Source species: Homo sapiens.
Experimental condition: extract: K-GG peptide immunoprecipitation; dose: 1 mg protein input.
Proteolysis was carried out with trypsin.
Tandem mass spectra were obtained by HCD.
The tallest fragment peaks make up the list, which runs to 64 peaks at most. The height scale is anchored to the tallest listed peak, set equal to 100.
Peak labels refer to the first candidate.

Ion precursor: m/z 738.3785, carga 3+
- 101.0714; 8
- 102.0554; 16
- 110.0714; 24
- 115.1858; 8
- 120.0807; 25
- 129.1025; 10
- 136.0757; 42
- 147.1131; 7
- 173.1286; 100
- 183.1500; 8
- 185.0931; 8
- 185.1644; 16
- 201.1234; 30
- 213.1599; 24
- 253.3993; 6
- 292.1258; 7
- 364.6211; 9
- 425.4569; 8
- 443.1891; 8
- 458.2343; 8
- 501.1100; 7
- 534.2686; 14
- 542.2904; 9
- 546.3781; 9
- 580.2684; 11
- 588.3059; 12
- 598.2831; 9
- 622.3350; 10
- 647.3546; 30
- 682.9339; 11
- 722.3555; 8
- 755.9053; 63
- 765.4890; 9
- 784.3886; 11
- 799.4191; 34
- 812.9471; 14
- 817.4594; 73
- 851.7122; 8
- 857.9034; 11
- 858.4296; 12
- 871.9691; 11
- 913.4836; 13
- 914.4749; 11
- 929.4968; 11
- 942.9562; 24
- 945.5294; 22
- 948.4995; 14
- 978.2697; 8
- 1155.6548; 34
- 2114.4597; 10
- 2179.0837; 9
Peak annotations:
* 147.1131 = y1 +K
* 534.2686 = y4 +NC(cam)L
* 647.3546 = y5 +I
* 817.4594 = y7 +GL
* 1155.6548 = y10 +PLQ
* 755.9053 = y14++
* 799.4191 = y15++ +S
* 129.1025 = y1-H2O
* 598.2831 = b7-H2O
* 101.0714 = imm(Q)
* 102.0554 = imm(E)
Sequence: GTSEAGISPGNSPLQGLINC(cam)LK
Assignment confidence: probable, 90%
Formula: C93H157N27O33S | Monoisotopic mass: 2212.1158 Da | Precursor error: -1.0 ppm | Explained intensity: 33% | Taxon: Homo sapiens | Stretches of unproven order: G1-I7, P9-S12, P13-Q15, G16-L17, N19-L21